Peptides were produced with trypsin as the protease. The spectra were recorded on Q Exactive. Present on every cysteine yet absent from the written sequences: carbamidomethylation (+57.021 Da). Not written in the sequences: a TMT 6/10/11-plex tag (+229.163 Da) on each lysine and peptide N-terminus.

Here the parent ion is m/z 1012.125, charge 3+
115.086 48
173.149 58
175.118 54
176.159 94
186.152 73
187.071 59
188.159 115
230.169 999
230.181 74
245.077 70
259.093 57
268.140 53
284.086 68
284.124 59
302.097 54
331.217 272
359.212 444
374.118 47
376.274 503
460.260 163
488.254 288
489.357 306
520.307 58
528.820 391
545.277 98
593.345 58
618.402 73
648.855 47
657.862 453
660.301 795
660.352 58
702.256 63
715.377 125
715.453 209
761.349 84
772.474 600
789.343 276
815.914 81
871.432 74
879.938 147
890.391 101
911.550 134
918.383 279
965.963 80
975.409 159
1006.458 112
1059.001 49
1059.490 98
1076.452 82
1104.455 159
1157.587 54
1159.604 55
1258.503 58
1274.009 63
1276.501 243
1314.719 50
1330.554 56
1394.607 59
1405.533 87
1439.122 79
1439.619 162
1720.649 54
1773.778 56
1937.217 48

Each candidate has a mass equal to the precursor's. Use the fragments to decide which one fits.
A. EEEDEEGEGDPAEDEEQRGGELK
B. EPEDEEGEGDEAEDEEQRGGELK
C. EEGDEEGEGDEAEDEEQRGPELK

The peptide is EEGDEEGEGDEAEDEEQRGPELK (C).

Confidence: secure, 99%
What each peak is:
376.274,y1
489.357,y2
618.402,y3
715.453,y4
772.474,y5
528.820,y7 2+
593.345,y8 2+
1314.719,y9
657.862,y9 2+
715.377,y10 2+
879.938,y13 2+
965.963,y15 2+
1059.001,y17 2+
359.212,b1
488.254,b2
545.277,b3
660.301,b4
789.343,b5
918.383,b6
975.409,b7
1104.455,b8
1276.501,b10
1405.533,b11
1720.649,b14
911.550,y6-NH3
520.307,y7-NH3 2+
648.855,y9-H2O 2+
871.432,y13-NH3 2+
331.217,a1
460.260,a2
761.349,a5
890.391,a6
1076.452,a8
1006.458,precursor-NH3 3+
187.071,internal-EG
245.077,internal-DE
259.093,internal-EE
284.086,internal-EGD-H2O
284.124,internal-GPE
302.097,internal-EGD
374.118,internal-DEE
230.169,whole tag